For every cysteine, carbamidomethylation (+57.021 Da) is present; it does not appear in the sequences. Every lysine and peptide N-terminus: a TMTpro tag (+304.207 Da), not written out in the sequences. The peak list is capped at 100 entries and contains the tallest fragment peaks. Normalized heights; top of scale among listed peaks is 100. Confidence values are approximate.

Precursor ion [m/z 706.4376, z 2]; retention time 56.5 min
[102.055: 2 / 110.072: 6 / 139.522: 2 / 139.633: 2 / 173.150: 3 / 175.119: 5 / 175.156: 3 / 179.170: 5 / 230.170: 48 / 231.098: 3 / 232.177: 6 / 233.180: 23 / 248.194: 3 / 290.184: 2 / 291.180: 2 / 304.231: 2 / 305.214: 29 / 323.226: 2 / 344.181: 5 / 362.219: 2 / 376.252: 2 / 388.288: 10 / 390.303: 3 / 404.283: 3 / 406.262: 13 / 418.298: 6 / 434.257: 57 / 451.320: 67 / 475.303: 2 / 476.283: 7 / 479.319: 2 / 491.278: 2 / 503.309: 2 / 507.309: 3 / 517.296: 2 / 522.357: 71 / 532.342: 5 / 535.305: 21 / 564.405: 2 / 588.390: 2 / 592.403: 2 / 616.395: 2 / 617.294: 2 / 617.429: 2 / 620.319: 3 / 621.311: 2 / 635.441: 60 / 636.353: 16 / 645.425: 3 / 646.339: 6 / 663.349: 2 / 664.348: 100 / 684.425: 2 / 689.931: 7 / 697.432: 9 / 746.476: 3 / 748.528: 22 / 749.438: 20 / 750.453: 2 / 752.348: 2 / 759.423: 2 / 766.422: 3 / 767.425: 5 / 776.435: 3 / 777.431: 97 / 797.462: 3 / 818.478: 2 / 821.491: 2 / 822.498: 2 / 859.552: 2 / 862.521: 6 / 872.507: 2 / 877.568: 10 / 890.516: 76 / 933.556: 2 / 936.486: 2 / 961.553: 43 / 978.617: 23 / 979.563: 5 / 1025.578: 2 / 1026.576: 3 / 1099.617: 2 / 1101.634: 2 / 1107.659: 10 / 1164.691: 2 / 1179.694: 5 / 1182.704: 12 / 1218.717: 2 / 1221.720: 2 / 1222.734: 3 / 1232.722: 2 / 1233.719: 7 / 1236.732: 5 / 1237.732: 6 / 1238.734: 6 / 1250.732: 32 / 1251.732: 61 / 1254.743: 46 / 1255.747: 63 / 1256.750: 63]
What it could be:
- ETEILAK [99%]
Elemental formula: C51[13C]14H112N10[15N]4O19
Precursor mass error: +1.9 ppm
Cleavages seen: 6 of 6
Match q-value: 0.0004
Protein match: Microtubule-actin cross-linking factor 1, isoforms 1/2/3/4/5 (MACF1, Q9UPN3)
Location: 361-367
Taxon: Homo sapiens
Residues the ladder does not order: none
Identified fragments: y1 = 451.320 | y2 = 522.357 | y3 = 635.441 | y4 = 748.528 | y5 = 877.568 | y6 = 978.617 | b1 = 434.257 | b2 = 535.305 | b3 = 664.348 | b4 = 777.431 | b5 = 890.516 | b6 = 961.553 | y3-H2O = 617.429 | y5-H2O = 859.552 | b2-H2O = 517.296 | b3-H2O = 646.339 | b4-H2O = 759.423 | b5-H2O = 872.507 | a1 = 406.262 | a2 = 507.309 | a3 = 636.353 | a4 = 749.438 | a5 = 862.521 | a6 = 933.556 | precursor-H2O²⁺ = 697.432 | int. TE = 231.098 | int. TEI = 344.181 | immonium E = 102.055 | cleaved tag = 305.214

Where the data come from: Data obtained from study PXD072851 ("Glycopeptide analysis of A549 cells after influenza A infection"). Conditions of this sample: organism: Homo sapiens; influenza A virus; strain: A549; material: cells; fraction: F13. Proteolysis was carried out with trypsin. Spectra were acquired by HCD fragmentation.